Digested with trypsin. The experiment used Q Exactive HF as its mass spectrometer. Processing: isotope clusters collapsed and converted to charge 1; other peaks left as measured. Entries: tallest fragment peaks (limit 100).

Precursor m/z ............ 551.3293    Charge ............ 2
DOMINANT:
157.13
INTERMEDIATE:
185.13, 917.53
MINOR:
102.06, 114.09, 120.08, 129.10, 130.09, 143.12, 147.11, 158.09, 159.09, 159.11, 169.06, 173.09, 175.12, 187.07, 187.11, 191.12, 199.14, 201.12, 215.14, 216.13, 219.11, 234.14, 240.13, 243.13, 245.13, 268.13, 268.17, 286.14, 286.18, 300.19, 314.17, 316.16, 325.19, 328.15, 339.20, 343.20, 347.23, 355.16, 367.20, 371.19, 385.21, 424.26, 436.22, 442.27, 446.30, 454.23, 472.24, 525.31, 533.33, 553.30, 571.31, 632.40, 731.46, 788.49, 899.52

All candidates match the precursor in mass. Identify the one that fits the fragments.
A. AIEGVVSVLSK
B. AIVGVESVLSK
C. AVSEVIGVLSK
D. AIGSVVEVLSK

A. Per candidate, the matched b and y ions number 12 for A, 7 for B, 4 for C and 6 for D.

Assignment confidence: secure, 99%
Assignments: [(147.11, "y1"), (234.14, "y2"), (347.23, "y3"), (446.30, "y4"), (533.33, "y5"), (632.40, "y6"), (731.46, "y7"), (788.49, "y8"), (917.53, "y9"), (185.13, "b2"), (314.17, "b3"), (371.19, "b4"), (129.10, "y1-H2O"), (130.09, "y1-NH3"), (216.13, "y2-H2O"), (899.52, "y9-H2O"), (157.13, "a2"), (286.18, "a3"), (343.20, "a4"), (159.11, "internal VS-CO"), (169.06, "internal EG-H2O"), (187.07, "internal EG"), (187.11, "internal VS"), (199.14, "internal VV"), (201.12, "internal LS"), (215.14, "internal IE-CO"), (243.13, "internal IE"), (268.13, "internal EGV-H2O"), (286.14, "internal EGV"), (300.19, "internal SVL"), (385.21, "internal EGVV"), (102.06, "imm. E")]